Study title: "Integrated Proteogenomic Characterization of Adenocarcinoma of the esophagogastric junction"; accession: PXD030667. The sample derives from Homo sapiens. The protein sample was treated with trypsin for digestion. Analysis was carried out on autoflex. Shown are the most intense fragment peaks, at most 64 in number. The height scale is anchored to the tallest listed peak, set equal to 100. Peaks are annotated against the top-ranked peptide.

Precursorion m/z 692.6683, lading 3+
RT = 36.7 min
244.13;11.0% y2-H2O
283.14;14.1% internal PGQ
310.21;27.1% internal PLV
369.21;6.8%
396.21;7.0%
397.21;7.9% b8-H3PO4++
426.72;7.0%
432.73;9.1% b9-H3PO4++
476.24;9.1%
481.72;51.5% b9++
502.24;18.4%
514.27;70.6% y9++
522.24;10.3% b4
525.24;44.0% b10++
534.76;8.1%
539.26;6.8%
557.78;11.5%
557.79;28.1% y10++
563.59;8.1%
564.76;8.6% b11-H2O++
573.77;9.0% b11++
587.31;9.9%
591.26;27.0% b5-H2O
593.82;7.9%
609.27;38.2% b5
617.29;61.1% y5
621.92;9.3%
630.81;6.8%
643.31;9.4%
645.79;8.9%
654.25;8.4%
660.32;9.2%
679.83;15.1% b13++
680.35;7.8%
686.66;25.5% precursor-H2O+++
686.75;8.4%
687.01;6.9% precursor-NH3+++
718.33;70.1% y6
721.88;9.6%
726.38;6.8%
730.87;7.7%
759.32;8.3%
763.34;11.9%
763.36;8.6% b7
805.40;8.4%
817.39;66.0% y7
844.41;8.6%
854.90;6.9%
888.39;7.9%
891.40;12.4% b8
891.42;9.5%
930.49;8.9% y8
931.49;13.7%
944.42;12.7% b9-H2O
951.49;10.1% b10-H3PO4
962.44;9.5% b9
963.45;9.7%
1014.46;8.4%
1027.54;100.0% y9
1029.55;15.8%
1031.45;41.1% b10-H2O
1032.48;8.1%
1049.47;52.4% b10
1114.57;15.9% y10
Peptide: RVS[+79.9663]VSPGQASPLVTPEESR, 0.70 or RVSVS[+79.9663]PGQASPLVTPEESR, 0.30
Same sequence; the site is what is uncertain.
Protein: tRNA pseudouridine synthase-like 1 (PUSL1, Q8N0Z8); Position in protein: 197-215; Species: Homo sapiens